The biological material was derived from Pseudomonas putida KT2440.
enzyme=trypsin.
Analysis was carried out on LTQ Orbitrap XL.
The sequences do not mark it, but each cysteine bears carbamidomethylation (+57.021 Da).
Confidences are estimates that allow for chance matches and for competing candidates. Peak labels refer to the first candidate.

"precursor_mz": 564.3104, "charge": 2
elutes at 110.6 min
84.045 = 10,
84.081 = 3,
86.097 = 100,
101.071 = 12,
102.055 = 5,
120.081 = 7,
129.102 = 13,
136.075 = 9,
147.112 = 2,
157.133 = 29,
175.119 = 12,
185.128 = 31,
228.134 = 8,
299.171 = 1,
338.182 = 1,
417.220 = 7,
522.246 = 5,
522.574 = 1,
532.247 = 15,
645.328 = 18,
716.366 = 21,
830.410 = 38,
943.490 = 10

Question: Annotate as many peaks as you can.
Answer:
175.119 → y1 +R
417.220 → y3 +NQ
532.247 → y4 +D
645.328 → y5 +L
716.366 → y6 +A
830.410 → y7 +N
943.490 → y8 +I
185.128 → b2 +AL
157.133 → a2
228.134 → IN internal
299.171 → INA internal
84.045 → imm(Q-NH3)
86.097 → imm(L/I)
101.071 → imm(Q)

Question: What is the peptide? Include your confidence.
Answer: ALINALDNQR (confidence 99%)

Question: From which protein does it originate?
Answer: DNA polymerase III subunit gamma/tau (dnaX, Q88F30), residues 27 to 36.

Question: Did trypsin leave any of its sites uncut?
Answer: No missed cleavages.